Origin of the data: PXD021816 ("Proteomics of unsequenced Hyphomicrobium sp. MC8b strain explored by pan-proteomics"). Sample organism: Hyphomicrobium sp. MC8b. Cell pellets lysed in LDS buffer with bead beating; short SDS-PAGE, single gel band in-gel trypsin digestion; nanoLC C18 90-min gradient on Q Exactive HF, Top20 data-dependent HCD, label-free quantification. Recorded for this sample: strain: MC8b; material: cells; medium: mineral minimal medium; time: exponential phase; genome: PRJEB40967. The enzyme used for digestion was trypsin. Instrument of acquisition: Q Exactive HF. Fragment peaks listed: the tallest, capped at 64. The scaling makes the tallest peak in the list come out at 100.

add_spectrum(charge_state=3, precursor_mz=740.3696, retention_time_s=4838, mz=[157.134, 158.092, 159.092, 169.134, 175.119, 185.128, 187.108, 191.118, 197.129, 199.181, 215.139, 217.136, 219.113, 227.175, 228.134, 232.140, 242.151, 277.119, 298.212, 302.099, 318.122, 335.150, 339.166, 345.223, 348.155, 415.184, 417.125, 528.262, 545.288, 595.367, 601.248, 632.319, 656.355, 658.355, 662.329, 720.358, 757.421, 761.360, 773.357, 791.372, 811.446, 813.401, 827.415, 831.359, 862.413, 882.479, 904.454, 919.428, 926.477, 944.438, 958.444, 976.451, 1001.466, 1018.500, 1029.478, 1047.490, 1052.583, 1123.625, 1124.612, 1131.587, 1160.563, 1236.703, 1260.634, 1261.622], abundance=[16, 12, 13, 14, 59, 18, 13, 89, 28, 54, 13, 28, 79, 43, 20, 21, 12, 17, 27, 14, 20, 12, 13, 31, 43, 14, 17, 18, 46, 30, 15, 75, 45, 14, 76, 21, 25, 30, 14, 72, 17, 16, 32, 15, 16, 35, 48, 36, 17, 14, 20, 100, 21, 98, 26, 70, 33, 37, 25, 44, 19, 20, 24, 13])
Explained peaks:
y1-NH3: 158.09
y1: 175.12
a2: 199.18
b2: 227.18
internal VAG: 228.13
b3: 298.21
internal DDA: 302.10
y2-NH3: 318.12
y2: 335.15
internal ALDD: 415.18
internal DDAD: 417.13
y4-NH3: 528.26
y4: 545.29
y5: 632.32
y6: 761.36
b8: 827.42
y7: 862.41
y8: 919.43
b9: 926.48
y9-H2O: 958.44
y9: 976.45
y10-H2O: 1029.48
y10: 1047.49
Candidate: IIALDDADVM[Oxidation]VAGGTESPIC[Carbamidomethyl]R
Conf.: probable
Modified residues: oxidation on M10 and carbamidomethylation on C20; Precursor mass error: +11.7 ppm; Protein: 3-oxoacyl-[acyl-carrier-protein] synthase 2 (SAMN04488557_3993, A0A1I7NWC0); Position in protein: 183-203; Order taken from the database: L4-D8, M10-V11, P18-I19